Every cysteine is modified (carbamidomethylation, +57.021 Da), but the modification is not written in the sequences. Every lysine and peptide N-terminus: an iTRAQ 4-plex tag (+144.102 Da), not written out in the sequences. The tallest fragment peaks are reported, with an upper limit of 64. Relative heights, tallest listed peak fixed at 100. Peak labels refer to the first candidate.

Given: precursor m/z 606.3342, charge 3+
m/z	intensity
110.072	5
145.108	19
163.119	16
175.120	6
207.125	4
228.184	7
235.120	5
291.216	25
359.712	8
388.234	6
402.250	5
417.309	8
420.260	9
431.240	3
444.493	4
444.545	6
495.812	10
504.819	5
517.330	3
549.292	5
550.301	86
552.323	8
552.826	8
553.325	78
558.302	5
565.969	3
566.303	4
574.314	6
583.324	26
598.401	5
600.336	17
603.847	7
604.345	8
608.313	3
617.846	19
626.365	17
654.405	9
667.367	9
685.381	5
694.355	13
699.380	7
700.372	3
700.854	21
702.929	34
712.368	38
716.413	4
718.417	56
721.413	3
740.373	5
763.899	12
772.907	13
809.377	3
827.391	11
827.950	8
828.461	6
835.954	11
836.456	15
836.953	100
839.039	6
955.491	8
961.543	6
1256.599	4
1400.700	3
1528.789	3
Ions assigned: 291.216 is y1 | 420.260 is y2 | 583.324 is y3 | 712.368 is y4 | 827.391 is y5 | 550.301 is y6 2+ | 1400.700 is y8 | 700.854 is y8 2+ | 417.309 is b1 | 718.417 is b3 | 359.712 is b3 2+ | 495.812 is b4 2+ | 553.325 is b5 2+ | 617.846 is b6 2+ | 699.380 is b7 2+ | 763.899 is b8 2+ | 402.250 is y2-H2O | 566.303 is y3-NH3 | 694.355 is y4-H2O | 809.377 is y5-H2O | 600.336 is precursor-H2O 3+ | 388.234 is int(DK) | 574.314 is int(WDK)
Ranking: {"KWDKDEYEK": 0.99}
Calculated mass: 1815.9854 Da
Mass error: -2.6 ppm
Share of listed intensity explained: 54%
Backbone bonds with an ion: 7 of 8
Organism: Homo sapiens
Precursor neutral mass: 1815.981 Da
Residues whose order the peaks leave open: W2-D3

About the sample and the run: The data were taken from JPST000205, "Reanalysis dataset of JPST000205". Source organism: Homo sapiens. Recorded for this sample: strain: HCT116; material: cells; health: colorectal cancer; itraq mix: metastatic clone (116, 117) vs non-metastatic parent clone (114, 115). Enzyme used for proteolysis: trypsin. Instrument for these spectra: LTQ Orbitrap Velos.